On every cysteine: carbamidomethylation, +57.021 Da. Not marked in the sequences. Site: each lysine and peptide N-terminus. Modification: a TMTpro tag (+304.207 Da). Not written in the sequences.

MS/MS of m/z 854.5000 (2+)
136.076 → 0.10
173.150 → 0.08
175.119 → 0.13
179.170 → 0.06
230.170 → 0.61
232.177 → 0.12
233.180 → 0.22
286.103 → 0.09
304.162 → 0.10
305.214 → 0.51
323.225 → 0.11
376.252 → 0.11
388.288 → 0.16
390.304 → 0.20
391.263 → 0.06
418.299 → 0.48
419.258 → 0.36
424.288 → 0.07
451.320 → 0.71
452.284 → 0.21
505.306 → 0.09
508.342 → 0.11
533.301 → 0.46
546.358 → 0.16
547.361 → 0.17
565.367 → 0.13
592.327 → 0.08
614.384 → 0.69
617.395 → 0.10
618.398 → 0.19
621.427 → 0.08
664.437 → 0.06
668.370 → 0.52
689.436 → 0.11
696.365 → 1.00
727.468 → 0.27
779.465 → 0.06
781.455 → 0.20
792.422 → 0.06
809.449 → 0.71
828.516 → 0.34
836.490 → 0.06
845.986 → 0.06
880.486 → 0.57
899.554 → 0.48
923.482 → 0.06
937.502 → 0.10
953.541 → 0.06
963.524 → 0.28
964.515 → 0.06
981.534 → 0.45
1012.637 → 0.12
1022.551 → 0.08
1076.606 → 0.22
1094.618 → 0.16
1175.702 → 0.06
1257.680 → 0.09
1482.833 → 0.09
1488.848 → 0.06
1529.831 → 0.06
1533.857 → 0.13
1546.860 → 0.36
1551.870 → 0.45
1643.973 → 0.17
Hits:
  NNYIATIYK, 99%
Molecular formula: C67[13C]14H128N14[15N]4O21
Backbone bonds with an ion: 8 of 8
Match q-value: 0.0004
Source protein: Phospholipid phosphatase 1 (PLPP1, O14494)
Protein's organism: Homo sapiens
Neutral mass: 1706.985 Da
Residues the ladder does not order: none
Interpreted peaks:
ion	m/z
b3	696.365
b4	809.449
y1	451.320
y2	614.384
b5	880.486
a3	668.370
cleaved tag	305.214
y5	899.554
b2	533.301
b6	981.534
b1	419.258
y4	828.516
b6-H2O	963.524
y3	727.468
b7-H2O	1076.606
a4	781.455
b7	1094.618
y6	1012.637
imm(Y)	136.076
a2	505.306
b8	1257.680
a1	391.263
b6-NH3	964.515
b4-NH3	792.422
y7	1175.702
a6	953.541
precursor-NH3^2	845.986

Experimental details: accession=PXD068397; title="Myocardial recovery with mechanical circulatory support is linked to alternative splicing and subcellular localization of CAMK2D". Derived from Homo sapiens. Protease used: trypsin. The experiment used Q Exactive HF-X as its mass spectrometer. Fragment m/z values are singly charged equivalents where a charge could be assigned, and as recorded otherwise.